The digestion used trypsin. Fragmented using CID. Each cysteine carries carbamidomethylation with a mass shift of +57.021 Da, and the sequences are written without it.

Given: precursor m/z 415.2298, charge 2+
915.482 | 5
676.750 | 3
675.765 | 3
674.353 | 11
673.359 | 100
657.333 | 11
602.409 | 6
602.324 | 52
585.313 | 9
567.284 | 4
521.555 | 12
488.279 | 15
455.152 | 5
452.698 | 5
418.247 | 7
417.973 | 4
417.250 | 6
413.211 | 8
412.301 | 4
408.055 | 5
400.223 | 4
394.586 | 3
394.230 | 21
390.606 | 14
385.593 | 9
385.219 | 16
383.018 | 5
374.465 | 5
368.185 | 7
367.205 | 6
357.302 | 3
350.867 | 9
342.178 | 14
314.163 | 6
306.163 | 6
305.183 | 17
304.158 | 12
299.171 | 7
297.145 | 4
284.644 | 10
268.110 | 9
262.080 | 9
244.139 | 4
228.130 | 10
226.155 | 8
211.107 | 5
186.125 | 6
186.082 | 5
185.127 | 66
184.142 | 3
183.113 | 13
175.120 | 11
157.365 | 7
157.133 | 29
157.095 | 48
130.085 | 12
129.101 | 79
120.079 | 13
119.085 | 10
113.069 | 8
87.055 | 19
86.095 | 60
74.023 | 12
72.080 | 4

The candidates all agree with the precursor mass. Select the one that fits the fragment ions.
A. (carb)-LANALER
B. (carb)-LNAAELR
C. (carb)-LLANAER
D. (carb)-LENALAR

Candidate A: (carb)-LANALER. b and y ions matched to peaks: 10 for A, 7 for B, 4 for C and 3 for D.

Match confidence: 90%
Peak labels:
m/z 175.120: y1 +R
m/z 304.158: y2 +E
m/z 417.250: y3 +L
m/z 488.279: y4 +A
m/z 602.324: y5 +N
m/z 673.359: y6 +A
m/z 157.095: b1 +(carb)-L
m/z 228.130: b2 +A
m/z 342.178: b3 +N
m/z 413.211: b4 +A
m/z 400.223: y3-NH3
m/z 129.101: a1
m/z 385.219: a4
m/z 157.133: internal-AL-CO
m/z 185.127: internal-AL
m/z 299.171: internal-NAL
m/z 86.095: immonium L/I
m/z 87.055: immonium N